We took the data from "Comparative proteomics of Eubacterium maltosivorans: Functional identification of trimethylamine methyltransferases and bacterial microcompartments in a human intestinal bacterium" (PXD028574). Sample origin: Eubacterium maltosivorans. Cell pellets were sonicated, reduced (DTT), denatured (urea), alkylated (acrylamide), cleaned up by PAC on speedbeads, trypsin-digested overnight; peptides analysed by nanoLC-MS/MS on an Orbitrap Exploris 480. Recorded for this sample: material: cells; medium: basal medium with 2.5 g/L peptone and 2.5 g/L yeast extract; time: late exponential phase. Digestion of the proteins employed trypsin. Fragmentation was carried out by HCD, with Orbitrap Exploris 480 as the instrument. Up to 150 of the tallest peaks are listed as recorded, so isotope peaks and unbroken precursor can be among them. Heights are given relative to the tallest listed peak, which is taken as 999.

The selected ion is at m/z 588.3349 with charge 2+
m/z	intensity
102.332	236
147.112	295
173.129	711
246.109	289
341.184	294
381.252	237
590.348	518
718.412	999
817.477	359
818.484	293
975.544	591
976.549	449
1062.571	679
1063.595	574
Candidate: ISGTVQSATLAK (prob. 99%)
Chemical formula: C50H90N14O18
Precursor error: -0.4 ppm
Cleavages seen: 6 of 11
Protein: DegV family protein (CPZ25_000415, A0A4P9C3F9)
Location: 92-103
Organism: Eubacterium maltosivorans
Neutral mass: 1174.655 Da
Ion assignments:
147.112 y1
173.129 a2
246.109 internal SGT
341.184 b4-H2O
590.348 y6
718.412 y7
817.477 y8
818.484 y8 13C
975.544 y10
976.549 y10 13C
1062.571 y11